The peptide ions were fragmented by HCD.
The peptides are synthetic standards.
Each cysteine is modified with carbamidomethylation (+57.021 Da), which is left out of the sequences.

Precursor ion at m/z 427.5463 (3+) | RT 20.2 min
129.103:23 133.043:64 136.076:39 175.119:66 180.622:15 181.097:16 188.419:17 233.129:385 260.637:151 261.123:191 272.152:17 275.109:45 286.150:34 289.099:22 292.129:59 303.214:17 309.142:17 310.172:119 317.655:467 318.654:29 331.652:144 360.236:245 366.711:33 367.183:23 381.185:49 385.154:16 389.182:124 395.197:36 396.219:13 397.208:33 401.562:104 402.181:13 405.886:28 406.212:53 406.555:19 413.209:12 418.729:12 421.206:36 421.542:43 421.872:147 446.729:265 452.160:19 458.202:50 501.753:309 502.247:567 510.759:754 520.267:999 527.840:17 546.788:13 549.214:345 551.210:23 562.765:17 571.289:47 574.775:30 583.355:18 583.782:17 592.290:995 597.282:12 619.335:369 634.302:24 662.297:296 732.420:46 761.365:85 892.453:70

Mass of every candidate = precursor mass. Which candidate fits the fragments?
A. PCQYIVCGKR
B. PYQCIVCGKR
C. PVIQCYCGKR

B
Matched b and y fragment ions: 14 for A, 19 for B and 8 for C.

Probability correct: 99%
Fragment assignments: {"imm(C(cam))": 133.043, "imm(Y)": 136.076, "y1": 175.119, "y3^2": 180.622, "a2": 233.129, "y4^2": 260.637, "b2": 261.123, "int. QC": 289.099, "int. YQ": 292.129, "y2": 303.214, "y5^2": 310.172, "y3": 360.236, "y6^2": 366.711, "b3": 389.182, "y9^3": 395.197, "int. QCI": 402.181, "parent-H2O^3": 421.542, "parent-NH3^3": 421.872, "y7^2": 446.729, "int. YQC": 452.160, "y8-NH3^2": 502.247, "y8^2": 510.759, "y4": 520.267, "b4": 549.214, "y9-NH3^2": 583.782, "y9^2": 592.290, "y5": 619.335, "a5": 634.302, "b5": 662.297, "y6": 732.420, "b6": 761.365, "y7": 892.453}